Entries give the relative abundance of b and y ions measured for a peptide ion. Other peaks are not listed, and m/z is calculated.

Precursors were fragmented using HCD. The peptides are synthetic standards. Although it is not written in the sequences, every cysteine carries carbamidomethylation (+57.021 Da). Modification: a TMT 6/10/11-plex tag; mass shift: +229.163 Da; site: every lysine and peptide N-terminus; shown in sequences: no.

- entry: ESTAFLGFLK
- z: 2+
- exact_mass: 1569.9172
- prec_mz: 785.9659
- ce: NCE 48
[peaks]
359.21,91 [b1]|376.28,78 [y1]|446.24,62 [b2]|489.36,29 [y2]|
547.29,85 [b3]|618.33,100 [b4]|636.43,9 [y3]|693.45,20 [y4]|
765.40,50 [b5]|806.53,7 [y5]|878.48,12 [b6]|935.50,15 [b7]|
953.60,3 [y6]|1024.64,1 [y7]|1082.57,2 [b8]

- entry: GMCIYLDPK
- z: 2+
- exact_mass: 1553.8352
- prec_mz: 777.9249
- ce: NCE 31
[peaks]
287.19,2 [b1]|376.28,2 [y1]|418.23,3 [b2]|473.33,100 [y2]|
578.26,5 [b3]|588.36,3 [y3]|691.35,7 [b4]|701.44,2 [y4]|
854.41,7 [b5]|864.50,4 [y5]|967.49,5 [b6]|1082.52,82 [b7]|
1137.62,1 [y7]

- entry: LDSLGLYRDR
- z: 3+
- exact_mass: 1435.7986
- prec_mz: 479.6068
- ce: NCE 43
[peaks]
175.12,89 [y1]|223.63,2 [y3^2+]|290.15,19 [y2]|305.16,5 [y4^2+]|
343.25,21 [b1]|361.70,5 [y5^2+]|390.21,9 [y6^2+]|446.75,7 [y7^2+]|
458.28,100 [b2]|490.27,49 [y8^2+]|545.31,82 [b3]|547.78,11 [y9^2+]|
609.31,2 [y4]|631.85,5 [b9^2+]|658.40,12 [b4]|715.42,36 [b5]|
779.42,4 [y6]|828.50,4 [b6]|991.57,2 [b7]

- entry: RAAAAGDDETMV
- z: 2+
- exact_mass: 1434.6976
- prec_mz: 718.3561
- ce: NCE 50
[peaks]
118.09,6 [y1]|249.13,8 [y2]|364.22,9 [b6^2+]|386.27,26 [b1]|
421.74,69 [b7^2+]|457.31,9 [b2]|479.25,100 [b8^2+]|528.35,11 [b3]|
543.77,5 [b9^2+]|599.38,13 [b4]|670.42,6 [b5]|727.44,10 [b6]|
842.47,33 [b7]|957.50,48 [b8]

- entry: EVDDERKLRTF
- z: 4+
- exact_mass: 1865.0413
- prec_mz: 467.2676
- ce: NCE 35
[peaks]
166.09,3 [y1]|267.13,2 [y2]|350.56,8 [y6^3+]|359.21,10 [b1]|
393.58,100 [y7^3+]|423.24,2 [y3]|431.92,16 [y8^3+]|447.29,7 [y5^2+]|
458.28,6 [b2]|503.29,2 [y10^3+]|536.32,2 [y4]|573.31,17 [b3]|
688.34,48 [b4]

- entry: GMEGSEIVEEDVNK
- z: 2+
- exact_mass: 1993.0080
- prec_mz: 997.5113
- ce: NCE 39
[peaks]
287.19,39 [b1]|376.28,50 [y1]|418.23,34 [b2]|490.32,50 [y2]|
547.27,47 [b3]|589.39,60 [y3]|604.30,22 [b4]|691.33,25 [b5]|
704.41,20 [y4]|820.37,100 [b6]|833.46,19 [y5]|933.45,55 [b7]|
962.50,18 [y6]|1032.52,27 [b8]|1061.57,18 [y7]|1161.57,20 [b9]|
1174.65,6 [y8]|1290.61,10 [b10]|1303.69,3 [y9]|1390.73,2 [y10]|
1405.64,32 [b11]|1447.75,6 [y11]|1504.70,4 [b12]|1576.79,2 [y12]

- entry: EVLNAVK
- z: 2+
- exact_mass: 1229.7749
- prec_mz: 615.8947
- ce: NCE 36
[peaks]
359.21,100 [b1]|376.28,85 [y1]|458.28,74 [b2]|475.34,33 [y2]|
546.38,33 [y3]|571.37,47 [b3]|660.42,56 [y4]|685.41,47 [b4]|
756.45,55 [b5]|773.51,51 [y5]|855.51,42 [b6]|872.58,37 [y6]